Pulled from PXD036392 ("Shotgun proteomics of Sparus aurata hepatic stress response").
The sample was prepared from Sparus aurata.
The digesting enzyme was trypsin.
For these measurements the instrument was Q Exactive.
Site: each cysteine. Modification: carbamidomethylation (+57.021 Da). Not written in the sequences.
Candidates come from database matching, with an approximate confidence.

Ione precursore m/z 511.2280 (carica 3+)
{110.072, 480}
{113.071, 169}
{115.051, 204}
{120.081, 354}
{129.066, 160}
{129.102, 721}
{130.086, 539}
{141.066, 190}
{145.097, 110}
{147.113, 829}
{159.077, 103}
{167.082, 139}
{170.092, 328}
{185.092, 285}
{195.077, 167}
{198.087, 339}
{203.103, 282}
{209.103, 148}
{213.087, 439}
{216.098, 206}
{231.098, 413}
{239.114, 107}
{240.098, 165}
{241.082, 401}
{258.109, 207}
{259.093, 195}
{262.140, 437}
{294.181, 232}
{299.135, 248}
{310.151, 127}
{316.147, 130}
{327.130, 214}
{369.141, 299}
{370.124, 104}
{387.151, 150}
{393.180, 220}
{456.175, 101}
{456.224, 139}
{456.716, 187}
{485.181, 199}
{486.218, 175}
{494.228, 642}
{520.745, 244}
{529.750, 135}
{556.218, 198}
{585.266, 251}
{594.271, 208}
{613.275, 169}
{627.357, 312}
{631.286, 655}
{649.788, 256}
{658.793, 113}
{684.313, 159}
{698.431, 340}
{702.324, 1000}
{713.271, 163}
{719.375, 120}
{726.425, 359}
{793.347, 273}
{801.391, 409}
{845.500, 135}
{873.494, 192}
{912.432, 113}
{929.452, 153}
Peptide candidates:
1. GGTEEEQVAHTMDK: very high, 99%
Modifications: none
Chemical formula: C61H98N18O26S
Theoretical neutral mass: 1530.6620 Da
Mass error: +0.1 ppm
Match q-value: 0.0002
Source protein: Transaldolase (TALDO1, A0A671TRA6)
Position in protein: 74-87
Organism: Sparus aurata
Neutral mass: 1530.662 Da
Residues the ladder does not order: none
Fragment assignments:
- y1, 147.11
- y2, 262.14
- y3, 393.18
- y4, 494.23
- y5, 631.29
- y5 2+, 316.15
- y6, 702.32
- y7, 801.39
- y8, 929.45
- y9 2+, 529.75
- y10 2+, 594.27
- y11 2+, 658.79
- b2, 115.05
- b3, 216.10
- y1-H2O, 129.10
- y1-NH3, 130.09
- y5-H2O, 613.28
- y6-H2O, 684.31
- y8-NH3, 912.43
- y8-H2O 2+, 456.22
- y8-NH3 2+, 456.72
- y9-H2O 2+, 520.75
- y10-H2O 2+, 585.27
- y11-H2O 2+, 649.79
- b3-H2O, 198.09
- b4-H2O, 327.13
- b5-H2O, 456.18
- b7-H2O, 713.27
- int(GT-H2O), 141.07
- int(GT), 159.08
- int(TE-CO), 203.10
- int(AH), 209.10
- int(TE-H2O), 213.09
- int(TE), 231.10
- int(HT), 239.11
- int(EQ-H2O), 240.10
- int(EE-H2O), 241.08
- int(EQ), 258.11
- int(EE), 259.09
- int(AHT), 310.15
- int(EEQ-H2O), 369.14
- int(EEQ), 387.15
- int(HTMD), 485.18
- int(EEQV), 486.22
- imm H, 110.07